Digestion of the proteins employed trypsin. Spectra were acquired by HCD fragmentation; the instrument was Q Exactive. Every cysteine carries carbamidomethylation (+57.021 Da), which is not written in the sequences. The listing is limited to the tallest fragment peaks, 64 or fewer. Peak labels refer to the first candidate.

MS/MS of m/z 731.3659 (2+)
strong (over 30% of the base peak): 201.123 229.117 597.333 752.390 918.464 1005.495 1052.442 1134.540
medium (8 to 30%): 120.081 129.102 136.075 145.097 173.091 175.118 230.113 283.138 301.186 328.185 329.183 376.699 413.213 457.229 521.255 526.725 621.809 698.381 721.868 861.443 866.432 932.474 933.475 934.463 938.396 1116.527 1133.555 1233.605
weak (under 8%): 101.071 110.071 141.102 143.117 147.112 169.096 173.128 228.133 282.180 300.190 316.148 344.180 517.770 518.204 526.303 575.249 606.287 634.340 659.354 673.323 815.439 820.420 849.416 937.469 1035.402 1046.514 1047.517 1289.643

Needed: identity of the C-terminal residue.
Lysine (K)

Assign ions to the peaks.
y(1): 147.112
y(5): 521.255
y(6): 634.340
y(7): 820.420
y(8): 934.463
y(9): 1005.495
y(10): 1133.555
y(12): 1289.643
b(2): 173.091
b(3): 230.113
b(4): 329.183
y(1)-H2O: 129.102
y(10)-NH3: 1116.527
a(2): 145.097
a(4): 301.186
AGV internal: 228.133
VQAN internal: 413.213
immonium Q: 101.071

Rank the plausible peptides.
* TAGVQANWLSASEK, probability 0.99

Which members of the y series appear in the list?
y1, y5, y6, y7, y8, y9, y10 and y12.

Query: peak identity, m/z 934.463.
Peak at m/z 934.463, assigned y(8): the last 8 residues (NWLSASEK), charge 1+.

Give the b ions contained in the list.
b2, b3 and b4.